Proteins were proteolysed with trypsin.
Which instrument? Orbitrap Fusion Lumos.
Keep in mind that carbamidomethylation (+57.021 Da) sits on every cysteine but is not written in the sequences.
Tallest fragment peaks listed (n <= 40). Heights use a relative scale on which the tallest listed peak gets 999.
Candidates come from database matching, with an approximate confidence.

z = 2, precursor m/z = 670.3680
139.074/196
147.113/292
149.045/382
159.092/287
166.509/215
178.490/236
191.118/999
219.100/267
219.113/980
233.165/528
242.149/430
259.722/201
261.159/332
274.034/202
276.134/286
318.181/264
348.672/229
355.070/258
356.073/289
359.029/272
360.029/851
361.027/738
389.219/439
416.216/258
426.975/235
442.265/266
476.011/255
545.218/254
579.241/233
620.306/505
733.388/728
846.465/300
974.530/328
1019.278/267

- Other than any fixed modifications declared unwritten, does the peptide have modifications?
  No reportable modification.

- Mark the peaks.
  b2 (219.113), b3 (318.181), b6 (620.306), b7 (733.388), b8 (846.465), b9 (974.530), a2 (191.118), int LQF (389.219), int SSQI (416.216), int SQIL (442.265)

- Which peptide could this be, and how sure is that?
  AFVSSQILQFLS (confidence 0.99)

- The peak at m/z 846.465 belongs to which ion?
  m/z 846.465 is due to b8, that is, the first 8 residues (AFVSSQIL), charge 1+.

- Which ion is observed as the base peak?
  You are looking at a2 at m/z 191.118, which corresponds to the first 2 residues (AF), charge 1+, minus CO.

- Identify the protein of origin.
  Proteasome assembly chaperone 3 (EHI_109930, B1N3K8), residues 97 to 108.